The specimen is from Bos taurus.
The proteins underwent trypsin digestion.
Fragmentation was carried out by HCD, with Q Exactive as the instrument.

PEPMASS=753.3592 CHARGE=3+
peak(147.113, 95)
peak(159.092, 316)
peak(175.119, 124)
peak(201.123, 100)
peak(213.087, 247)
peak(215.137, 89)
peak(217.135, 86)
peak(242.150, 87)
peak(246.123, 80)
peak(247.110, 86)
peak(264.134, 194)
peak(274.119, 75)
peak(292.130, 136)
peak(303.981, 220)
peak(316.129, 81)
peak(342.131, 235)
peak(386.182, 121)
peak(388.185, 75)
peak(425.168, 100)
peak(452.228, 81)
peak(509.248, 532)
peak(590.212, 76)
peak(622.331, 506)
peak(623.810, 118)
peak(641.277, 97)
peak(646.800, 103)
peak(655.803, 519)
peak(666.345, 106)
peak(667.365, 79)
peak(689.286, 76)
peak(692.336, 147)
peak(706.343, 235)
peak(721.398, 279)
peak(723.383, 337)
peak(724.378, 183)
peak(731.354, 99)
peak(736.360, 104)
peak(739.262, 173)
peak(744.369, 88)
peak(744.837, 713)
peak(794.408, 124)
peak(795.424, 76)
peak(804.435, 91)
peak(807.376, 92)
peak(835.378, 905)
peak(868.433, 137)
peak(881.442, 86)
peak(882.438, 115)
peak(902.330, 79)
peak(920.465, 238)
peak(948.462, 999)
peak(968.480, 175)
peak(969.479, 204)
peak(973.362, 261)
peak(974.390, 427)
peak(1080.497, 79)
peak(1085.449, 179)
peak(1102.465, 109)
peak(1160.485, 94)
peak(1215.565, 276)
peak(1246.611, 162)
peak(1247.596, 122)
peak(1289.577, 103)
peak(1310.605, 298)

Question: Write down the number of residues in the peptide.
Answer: Length: 18 residues.

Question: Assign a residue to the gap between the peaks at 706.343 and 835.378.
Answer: The distance between the peaks is 129.035, which fits the residue mass of glutamate (E), 129.043.

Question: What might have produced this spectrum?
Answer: RC[Carbamidomethyl]FIEEIPDETM[Oxidation]VIGNYR, probability 99%

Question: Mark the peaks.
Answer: y1 at 175.119 | internal PD at 213.087 | internal M[Oxidation]V at 247.110 | internal PDE at 342.131 | y3 at 452.228 | y4 at 509.248 | internal PDETM[Oxidation] at 590.212 | y5 at 622.331 | y11-CH4SO²⁺ at 623.810 | y11-H2O²⁺ at 646.800 | y11²⁺ at 655.803 | internal PDETM[Oxidation]V at 689.286 | b5 at 706.343 | y6 at 721.398 | y7-CH4SO at 804.435 | b6 at 835.378 | y7 at 868.433 | a7 at 920.465 | b7 at 948.462 | y8 at 969.479 | y11-CH4SO at 1246.611 | b10 at 1289.577 | y11 at 1310.605